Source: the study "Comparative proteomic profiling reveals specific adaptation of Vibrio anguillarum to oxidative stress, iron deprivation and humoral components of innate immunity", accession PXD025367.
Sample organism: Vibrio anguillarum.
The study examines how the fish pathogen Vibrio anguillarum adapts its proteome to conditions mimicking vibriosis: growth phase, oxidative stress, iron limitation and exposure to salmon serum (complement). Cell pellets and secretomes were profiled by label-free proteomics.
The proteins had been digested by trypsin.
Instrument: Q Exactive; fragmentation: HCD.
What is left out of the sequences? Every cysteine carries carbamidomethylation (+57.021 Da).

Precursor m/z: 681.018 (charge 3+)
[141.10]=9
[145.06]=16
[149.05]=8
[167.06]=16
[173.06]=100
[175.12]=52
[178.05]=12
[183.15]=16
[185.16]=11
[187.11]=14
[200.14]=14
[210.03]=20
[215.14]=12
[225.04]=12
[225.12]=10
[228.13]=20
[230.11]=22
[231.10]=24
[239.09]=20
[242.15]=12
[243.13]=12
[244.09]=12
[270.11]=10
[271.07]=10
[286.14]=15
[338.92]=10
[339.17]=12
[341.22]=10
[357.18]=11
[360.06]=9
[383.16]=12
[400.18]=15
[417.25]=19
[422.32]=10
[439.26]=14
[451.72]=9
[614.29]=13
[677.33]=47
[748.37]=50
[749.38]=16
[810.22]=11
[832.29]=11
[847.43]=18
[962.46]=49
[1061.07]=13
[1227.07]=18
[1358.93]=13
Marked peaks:
a(1)	145.06
b(1)	173.06
y(1)	175.12
int. LN-CO	200.14
int. EL-CO	215.14
int. EL-H2O	225.12
int. LN	228.13
int. IQ	242.15
int. EL	243.13
int. QD	244.09
b(2)	286.14
y(5)^2+	339.17
int. LNI	341.22
int. IQD	357.18
b(3)-NH3	383.16
b(3)	400.18
y(3)	417.25
int. DPLL	439.26
y(5)	677.33
y(6)	748.37
y(7)	847.43
y(8)	962.46
First choice: (+43.01)-ELNIQDPLLDVAMELER
Confidence: 0.90
Not ruled out: none
Calculated mass: 2040.0198 Da
Intensity explained: 61%
Cleavages seen: 9 of 16
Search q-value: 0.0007
Measured neutral mass: 2040.032 Da
Order taken from the database: I4-L9, M13-E14, L15-E16